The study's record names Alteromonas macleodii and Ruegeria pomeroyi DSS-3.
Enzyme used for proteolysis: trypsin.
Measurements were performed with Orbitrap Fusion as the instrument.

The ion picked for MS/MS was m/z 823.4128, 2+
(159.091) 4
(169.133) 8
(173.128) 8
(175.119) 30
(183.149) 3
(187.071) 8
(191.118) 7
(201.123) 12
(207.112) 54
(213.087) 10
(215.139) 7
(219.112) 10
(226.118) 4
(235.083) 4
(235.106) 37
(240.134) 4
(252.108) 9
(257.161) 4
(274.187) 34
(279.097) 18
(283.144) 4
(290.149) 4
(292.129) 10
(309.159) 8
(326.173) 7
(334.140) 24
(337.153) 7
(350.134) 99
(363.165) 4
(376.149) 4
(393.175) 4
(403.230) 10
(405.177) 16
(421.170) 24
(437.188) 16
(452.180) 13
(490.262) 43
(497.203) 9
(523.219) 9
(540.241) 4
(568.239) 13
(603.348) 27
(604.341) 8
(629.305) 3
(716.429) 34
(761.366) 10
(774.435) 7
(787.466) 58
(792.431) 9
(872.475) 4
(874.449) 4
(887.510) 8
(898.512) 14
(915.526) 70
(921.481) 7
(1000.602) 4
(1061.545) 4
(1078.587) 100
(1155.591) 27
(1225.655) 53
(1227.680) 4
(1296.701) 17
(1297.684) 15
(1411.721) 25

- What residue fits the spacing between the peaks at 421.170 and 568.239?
  Spacing 147.069 -> phenylalanine (F), residue mass 147.068.

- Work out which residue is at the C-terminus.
  R = arginine.

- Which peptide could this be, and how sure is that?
  AYDAFYQALISEVR (confidence 99%)

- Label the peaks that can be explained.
  173.128 (internal IS-CO) | 175.119 (y(1)) | 187.071 (internal DA) | 191.118 (internal AF-CO) | 201.123 (internal IS) | 207.112 (a(2)) | 219.112 (internal AF) | 235.106 (b(2)) | 257.161 (y(2)-NH3) | 274.187 (y(2)) | 279.097 (internal YD) | 292.129 (internal YQ) | 334.140 (internal DAF) | 350.134 (b(3)) | 363.165 (internal YQA) | 393.175 (a(4)) | 403.230 (y(3)) | 421.170 (b(4)) | 490.262 (y(4)) | 497.203 (internal YDAF) | 540.241 (a(5)) | 568.239 (b(5)) | 603.348 (y(5)) | 716.429 (y(6)) | 787.466 (y(7)) | 915.526 (y(8)) | 1078.587 (y(9)) | 1225.655 (y(10)) | 1296.701 (y(11)) | 1411.721 (y(12))

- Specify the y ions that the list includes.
  y1, y2, y3, y4, y5, y6, y7, y8, y9, y10, y11 and y12.

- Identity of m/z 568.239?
  The ion at m/z 568.239 is b(5), corresponding to the first 5 residues (AYDAF), charge 1+.